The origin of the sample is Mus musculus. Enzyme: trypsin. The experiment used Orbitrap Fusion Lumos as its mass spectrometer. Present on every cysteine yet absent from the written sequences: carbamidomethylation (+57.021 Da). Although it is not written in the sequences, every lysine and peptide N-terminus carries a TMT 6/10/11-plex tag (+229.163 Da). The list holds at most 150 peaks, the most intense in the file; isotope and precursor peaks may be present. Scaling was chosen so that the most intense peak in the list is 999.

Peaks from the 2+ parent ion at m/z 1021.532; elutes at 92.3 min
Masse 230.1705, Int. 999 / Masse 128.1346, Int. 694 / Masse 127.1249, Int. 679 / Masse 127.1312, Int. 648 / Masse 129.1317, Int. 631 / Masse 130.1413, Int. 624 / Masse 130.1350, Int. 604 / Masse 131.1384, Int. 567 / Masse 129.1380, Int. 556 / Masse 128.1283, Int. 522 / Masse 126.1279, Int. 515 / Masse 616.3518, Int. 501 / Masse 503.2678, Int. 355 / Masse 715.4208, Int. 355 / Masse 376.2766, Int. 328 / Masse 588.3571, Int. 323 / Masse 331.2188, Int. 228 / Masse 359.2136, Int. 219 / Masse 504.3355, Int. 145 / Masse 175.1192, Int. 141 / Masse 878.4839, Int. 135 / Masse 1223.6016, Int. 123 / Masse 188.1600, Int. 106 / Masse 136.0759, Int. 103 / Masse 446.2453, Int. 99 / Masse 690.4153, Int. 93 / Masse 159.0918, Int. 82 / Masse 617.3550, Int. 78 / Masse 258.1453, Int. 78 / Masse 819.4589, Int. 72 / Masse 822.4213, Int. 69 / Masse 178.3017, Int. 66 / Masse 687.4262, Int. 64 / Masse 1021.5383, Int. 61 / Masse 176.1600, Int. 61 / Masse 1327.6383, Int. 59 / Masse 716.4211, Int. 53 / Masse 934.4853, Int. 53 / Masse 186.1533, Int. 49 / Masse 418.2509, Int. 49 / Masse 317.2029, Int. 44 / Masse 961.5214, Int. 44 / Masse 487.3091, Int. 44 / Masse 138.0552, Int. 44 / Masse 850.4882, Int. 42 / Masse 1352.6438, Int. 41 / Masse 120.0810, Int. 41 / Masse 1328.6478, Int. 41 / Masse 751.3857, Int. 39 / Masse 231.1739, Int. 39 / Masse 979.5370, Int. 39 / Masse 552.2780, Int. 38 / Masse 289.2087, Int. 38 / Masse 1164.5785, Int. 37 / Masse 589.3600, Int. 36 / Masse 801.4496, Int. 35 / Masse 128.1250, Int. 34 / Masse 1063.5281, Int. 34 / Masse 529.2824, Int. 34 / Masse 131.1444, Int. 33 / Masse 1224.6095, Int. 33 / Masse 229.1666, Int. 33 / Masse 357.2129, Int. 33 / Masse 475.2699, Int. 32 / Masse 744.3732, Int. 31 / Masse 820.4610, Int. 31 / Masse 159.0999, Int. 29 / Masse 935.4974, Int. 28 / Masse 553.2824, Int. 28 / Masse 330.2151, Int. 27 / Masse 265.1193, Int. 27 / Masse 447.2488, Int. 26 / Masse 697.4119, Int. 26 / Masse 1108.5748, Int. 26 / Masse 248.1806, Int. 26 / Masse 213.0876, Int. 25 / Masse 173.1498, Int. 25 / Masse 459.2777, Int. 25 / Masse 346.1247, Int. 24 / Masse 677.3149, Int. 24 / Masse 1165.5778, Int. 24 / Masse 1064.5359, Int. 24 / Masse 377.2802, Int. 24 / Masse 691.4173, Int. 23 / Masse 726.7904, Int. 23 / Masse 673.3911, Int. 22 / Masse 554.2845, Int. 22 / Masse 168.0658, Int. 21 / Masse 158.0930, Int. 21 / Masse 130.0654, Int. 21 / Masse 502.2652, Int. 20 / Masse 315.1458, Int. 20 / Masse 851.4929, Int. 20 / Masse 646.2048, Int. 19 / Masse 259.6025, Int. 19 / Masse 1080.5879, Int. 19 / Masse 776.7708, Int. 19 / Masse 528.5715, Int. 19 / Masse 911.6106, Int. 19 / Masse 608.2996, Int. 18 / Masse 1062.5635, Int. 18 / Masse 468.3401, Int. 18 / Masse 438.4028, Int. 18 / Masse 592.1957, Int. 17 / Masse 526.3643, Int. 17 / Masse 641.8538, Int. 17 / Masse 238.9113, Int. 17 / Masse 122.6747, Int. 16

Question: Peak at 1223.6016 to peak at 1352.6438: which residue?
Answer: Observed difference: 129.0422. Matching residue: glutamate (E). Residue mass: 129.0426.

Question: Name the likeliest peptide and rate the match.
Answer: ESGLVYTEDEWQK
Estimated probability: 0.99
Could also be: none

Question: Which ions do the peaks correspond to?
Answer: y1 (376.2766), y2 (504.3355), y3 (690.4153), y4 (819.4589), y5 (934.4853), y6 (1063.5281), y7 (1164.5785), y8 (1327.6383), b1 (359.2136), b2 (446.2453), b3 (503.2678), b4 (616.3518), b5 (715.4208), b6 (878.4839), b7 (979.5370), b8 (1108.5748), b9 (1223.6016), b10 (1352.6438), y2-NH3 (487.3091), y3-NH3 (673.3911), y4-H2O (801.4496), b5-H2O (697.4119), b7-H2O (961.5214), a1 (331.2188), a2 (418.2509), a3 (475.2699), a4 (588.3571), a5 (687.4262), a6 (850.4882), internal SGL (258.1453), internal YT (265.1193), internal WQ (315.1458), internal TED (346.1247), internal SGLV (357.2129), imm. Y (136.0759), imm. W (159.0918), whole tag (230.1705), reporter ion (126.1279), reporter ion (127.1249), reporter ion (127.1312), reporter ion (128.1250), reporter ion (128.1283), reporter ion (128.1346), reporter ion (129.1317), reporter ion (129.1380), reporter ion (130.1350), reporter ion (130.1413), reporter ion (131.1384), reporter ion (131.1444), whole tag M+1 (231.1739), y1 M+1 (377.2802), b2 M+1 (447.2488), a4 M+1 (589.3600), b4 M+1 (617.3550), y3 M+1 (691.4173), b5 M+1 (716.4211), y4 M+1 (820.4610), a6 M+1 (851.4929), y6 M+1 (1064.5359), y7 M+1 (1165.5778), b9 M+1 (1224.6095), y8 M+1 (1328.6478)

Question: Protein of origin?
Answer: OTU domain-containing protein 7B (Otud7b, B2RUR8), residues 244 to 256.

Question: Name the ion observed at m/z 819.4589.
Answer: m/z: 819.4589 | Ion: y4 | Description: the last 4 residues (EWQK), charge 1+

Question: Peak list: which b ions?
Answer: b1, b2, b3, b4, b5, b6, b7, b8, b9 and b10.